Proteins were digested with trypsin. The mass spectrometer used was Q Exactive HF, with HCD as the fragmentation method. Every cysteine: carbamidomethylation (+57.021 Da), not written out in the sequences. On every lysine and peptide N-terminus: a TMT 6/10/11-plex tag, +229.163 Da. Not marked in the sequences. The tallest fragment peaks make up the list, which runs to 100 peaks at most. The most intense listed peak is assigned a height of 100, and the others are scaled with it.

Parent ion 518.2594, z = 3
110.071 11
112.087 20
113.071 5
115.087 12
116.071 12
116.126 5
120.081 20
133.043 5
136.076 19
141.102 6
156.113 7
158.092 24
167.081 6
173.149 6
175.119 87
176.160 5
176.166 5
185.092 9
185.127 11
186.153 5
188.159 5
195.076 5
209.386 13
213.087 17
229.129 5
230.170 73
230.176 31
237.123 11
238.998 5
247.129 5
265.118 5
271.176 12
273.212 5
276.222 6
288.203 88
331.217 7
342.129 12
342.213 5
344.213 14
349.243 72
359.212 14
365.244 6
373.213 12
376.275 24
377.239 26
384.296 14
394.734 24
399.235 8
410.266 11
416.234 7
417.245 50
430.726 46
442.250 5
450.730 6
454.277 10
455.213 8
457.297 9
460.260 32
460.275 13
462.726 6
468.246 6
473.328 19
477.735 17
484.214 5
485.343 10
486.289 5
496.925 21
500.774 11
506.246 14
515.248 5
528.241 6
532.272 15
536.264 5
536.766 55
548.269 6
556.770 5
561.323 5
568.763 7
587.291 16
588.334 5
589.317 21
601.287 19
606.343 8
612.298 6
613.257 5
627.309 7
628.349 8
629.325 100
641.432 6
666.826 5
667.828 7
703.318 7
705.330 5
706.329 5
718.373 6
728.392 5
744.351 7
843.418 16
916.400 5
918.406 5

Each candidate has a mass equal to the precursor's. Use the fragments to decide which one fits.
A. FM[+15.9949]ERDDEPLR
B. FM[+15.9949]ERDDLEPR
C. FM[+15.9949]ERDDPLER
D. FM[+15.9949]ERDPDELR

FM[+15.9949]ERDPDELR, labeled D.

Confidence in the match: high, 99%
Peaks accounted for: [(175.119, "y1"), (288.203, "y2"), (417.245, "y3"), (532.272, "y4"), (629.325, "y5"), (744.351, "y6"), (450.730, "y7(2+)"), (515.248, "y8(2+)"), (377.239, "b1"), (462.726, "b5(2+)"), (568.763, "b7(2+)"), (158.092, "y1-NH3"), (271.176, "y2-NH3"), (399.235, "y3-H2O"), (612.298, "y5-NH3"), (506.246, "y8-H2O(2+)"), (460.275, "b2-CH4SO"), (589.317, "b3-CH4SO"), (349.243, "a1"), (496.925, "parent-CH4SO(3+)"), (342.129, "int(PDE)"), (455.213, "int(PDEL)"), (484.214, "int(RDPD)"), (112.087, "immonium R-NH3"), (120.081, "immonium F"), (230.170, "intact tag")]